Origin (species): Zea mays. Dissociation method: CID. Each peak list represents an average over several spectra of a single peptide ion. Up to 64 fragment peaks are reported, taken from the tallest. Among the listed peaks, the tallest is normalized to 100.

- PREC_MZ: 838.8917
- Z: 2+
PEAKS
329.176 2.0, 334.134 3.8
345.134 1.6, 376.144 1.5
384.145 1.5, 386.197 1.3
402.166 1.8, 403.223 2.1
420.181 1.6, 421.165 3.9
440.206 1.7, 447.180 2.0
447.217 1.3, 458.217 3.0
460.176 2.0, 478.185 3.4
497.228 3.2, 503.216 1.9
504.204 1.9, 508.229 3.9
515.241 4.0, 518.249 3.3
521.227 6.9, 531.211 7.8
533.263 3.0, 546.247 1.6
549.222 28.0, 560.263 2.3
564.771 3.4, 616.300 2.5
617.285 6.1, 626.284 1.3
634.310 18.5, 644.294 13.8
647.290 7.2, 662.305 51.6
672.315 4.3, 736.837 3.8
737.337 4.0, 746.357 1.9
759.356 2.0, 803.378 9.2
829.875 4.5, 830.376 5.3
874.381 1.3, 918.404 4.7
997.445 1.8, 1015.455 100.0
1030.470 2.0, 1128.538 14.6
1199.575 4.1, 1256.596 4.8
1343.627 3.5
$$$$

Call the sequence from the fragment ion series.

Precursor m/z 838.8917 at 2+ works out to 1675.769 Da neutral mass.

Beginning at water plus a proton (19.018), read the y ions from the C-terminus:
y? 403.223: +384.205 = a gap that this step does not resolve
y? 518.249: +115.026 = D
y? 647.290: +129.041 = E
y? 746.357: +99.067 = V
y? 803.378: +57.021 = G
y? 918.404: +115.026 = D
y? 1015.455: +97.051 = P
y? 1128.538: +113.083 = L/I
y? 1199.575: +71.037 = A
y? 1256.596: +57.021 = G
y? 1343.627: +87.031 = S
From the final y ion to the whole peptide (MH+): 333.15 = possibly F + W

b series read N-terminus first; origin at a proton (1.007):
b? 334.134: +333.127 = possibly M(+15.99) + W
b? 421.165: +87.031 = S
b? 478.185: +57.020 = G
b? 549.222: +71.037 = A
b? 662.305: +113.083 = L/I
b? 759.356: +97.051 = P
b? 874.381: +115.025 = D
b? 1030.470: +156.089 = possibly R, or G + V

The steps fix [333.127]SGALPDGVED[384.205], where a mass stands for residues that they leave open. Mass does not tell L from I, so L stands for either.

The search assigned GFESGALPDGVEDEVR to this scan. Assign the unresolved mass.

GFE weighs 333.132, for the gap of 333.127.
EVR weighs 384.212, for the gap of 384.205.
Calculated mass 1675.769 Da; observed 1675.769 Da.

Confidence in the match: 0.99
Fragment assignments: 329.176 (int SGAL), 334.134 (b3), 345.134 (int ESGA), 386.197 (y3-17), 403.223 (y3), 421.165 (b4), 460.176 (b5-18), 478.185 (b5), 508.229 (y9(2+)), 518.249 (y4), 521.227 (a6), 531.211 (b6-18), 549.222 (b6), 564.771 (y10(2+)), 634.310 (a7), 644.294 (b7-18), 647.290 (y5), 662.305 (b7), 672.315 (y13(2+)), 736.837 (y14(2+)), 737.337 (y14(2+) M+1), 746.357 (y6), 759.356 (b8), 803.378 (y7), 829.875 (precursor-18(2+)), 830.376 (precursor-18(2+) M+1), 874.381 (b9), 918.404 (y8), 997.445 (y9-18), 1015.455 (y9), 1030.470 (b11), 1128.538 (y10), 1199.575 (y11), 1256.596 (y12), 1343.627 (y13)